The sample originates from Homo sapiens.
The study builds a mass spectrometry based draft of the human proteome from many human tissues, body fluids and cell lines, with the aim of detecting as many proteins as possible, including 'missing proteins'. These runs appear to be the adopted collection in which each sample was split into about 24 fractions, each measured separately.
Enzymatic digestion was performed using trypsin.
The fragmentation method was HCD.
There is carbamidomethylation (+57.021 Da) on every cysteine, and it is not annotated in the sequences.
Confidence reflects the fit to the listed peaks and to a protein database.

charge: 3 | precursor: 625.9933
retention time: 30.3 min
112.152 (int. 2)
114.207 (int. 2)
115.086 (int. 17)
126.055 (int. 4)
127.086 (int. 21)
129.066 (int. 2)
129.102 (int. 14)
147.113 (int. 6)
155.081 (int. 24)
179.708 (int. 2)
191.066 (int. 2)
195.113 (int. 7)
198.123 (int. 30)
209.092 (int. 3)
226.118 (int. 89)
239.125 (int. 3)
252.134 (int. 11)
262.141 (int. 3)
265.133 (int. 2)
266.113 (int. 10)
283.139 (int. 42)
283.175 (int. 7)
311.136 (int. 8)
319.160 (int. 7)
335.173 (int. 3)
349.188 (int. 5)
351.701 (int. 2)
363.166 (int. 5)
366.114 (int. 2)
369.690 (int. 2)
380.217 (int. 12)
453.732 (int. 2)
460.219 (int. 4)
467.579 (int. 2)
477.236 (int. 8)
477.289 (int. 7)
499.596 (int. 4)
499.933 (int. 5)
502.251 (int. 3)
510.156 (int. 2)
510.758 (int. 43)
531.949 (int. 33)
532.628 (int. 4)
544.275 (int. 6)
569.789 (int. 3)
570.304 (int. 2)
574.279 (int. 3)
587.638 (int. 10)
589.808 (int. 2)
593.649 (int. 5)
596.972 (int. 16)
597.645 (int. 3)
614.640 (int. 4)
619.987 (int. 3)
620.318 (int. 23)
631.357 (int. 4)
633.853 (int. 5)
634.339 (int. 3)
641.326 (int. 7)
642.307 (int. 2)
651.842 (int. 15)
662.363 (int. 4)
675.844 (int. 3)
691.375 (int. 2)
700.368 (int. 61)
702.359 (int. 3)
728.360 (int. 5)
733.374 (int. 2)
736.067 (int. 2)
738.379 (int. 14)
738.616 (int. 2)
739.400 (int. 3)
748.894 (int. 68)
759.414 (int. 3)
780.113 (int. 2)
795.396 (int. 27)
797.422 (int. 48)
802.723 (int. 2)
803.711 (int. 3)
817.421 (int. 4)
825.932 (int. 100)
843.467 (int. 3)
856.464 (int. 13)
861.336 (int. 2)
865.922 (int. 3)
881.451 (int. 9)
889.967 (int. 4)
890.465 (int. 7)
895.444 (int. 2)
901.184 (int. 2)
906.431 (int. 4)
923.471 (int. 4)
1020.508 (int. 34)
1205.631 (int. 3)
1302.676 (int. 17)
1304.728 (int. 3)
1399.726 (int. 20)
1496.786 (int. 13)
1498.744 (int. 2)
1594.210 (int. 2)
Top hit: PQGPPPPGKPQGPPPQGDK (near certain)
Chemical formula: C84H130N24O25
Calculated monoisotopic mass: 1874.9639 Da
Error: -3.1 ppm
Share of listed intensity explained: 80%
Bonds covered: 15 of 18
Neutral mass: 1874.958 Da
Labelled peaks: internal GP-CO 127.086, y1-H2O 129.102, y1 147.113, internal GP 155.081, internal PP 195.113, a2 198.123, b2-NH3 209.092, b2 226.118, internal GPP 252.134, y2 262.141, b3-H2O 265.133, b3-NH3 266.113, b3 283.139, internal PGK 283.175, y3 319.160, internal GPPP 349.188, b4-NH3 363.166, y7++ 369.690, b5-NH3 460.219, y10-NH3++ 502.251, y10++ 510.758, y16+++ 531.949, y5 544.275, parent-H2O+++ 619.987, parent-NH3+++ 620.318, y6 641.326, y13++ 651.842, y14++ 700.368, y7 738.379, y15++ 748.894, y8 795.396, y16++ 797.422, y17-NH3++ 817.421, y17++ 825.932, b9 856.464, y18-NH3++ 881.451, y18++ 889.967, y18++ isotope 890.465, y9-NH3 906.431, y10 1020.508, y12 1205.631, y13 1302.676, y14 1399.726, y15 1496.786